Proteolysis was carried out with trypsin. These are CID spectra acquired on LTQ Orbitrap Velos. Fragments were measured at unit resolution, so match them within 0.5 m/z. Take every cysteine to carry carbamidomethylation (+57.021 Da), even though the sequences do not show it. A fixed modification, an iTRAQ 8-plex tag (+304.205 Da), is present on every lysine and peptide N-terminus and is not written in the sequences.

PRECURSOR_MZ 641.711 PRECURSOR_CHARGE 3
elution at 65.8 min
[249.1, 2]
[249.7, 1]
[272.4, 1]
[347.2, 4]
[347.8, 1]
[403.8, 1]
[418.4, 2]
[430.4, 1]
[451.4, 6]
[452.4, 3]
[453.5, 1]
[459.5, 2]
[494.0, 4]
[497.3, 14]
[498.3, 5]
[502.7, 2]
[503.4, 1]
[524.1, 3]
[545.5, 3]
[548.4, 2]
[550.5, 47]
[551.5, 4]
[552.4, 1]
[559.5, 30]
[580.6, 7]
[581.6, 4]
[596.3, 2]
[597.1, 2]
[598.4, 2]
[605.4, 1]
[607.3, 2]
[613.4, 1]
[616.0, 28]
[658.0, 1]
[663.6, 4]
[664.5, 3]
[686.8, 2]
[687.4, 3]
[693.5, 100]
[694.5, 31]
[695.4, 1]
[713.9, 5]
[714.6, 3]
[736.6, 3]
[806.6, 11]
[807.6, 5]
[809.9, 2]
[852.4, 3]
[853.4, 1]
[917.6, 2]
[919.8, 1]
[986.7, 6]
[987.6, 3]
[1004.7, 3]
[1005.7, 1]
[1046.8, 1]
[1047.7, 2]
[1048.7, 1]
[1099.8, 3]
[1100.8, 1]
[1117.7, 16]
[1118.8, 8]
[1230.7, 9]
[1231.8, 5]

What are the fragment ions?
347.2: y7²⁺, 451.4: y9-H2O²⁺, 497.3: y5, 498.3: y5 13C, 550.5: b8-H2O²⁺, 559.5: b8²⁺ or y11-H2O²⁺, 616.0: b9²⁺, 693.5: y7, 694.5: y7 13C, 713.9: b11²⁺, 806.6: y8, 807.6: y8 13C, 1004.7: b7, 1005.7: b7 13C, 1117.7: b8, 1118.8: b8 13C, 1230.7: b9, 1231.8: b9 13C

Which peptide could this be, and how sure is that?
LAEVAESLIPVPGAPR (0.99)

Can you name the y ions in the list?
y5, y7 and y8.

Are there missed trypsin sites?
No.

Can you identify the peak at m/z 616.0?
m/z 616.0 is b9²⁺: the first 9 residues (LAEVAESLI), charge 2+.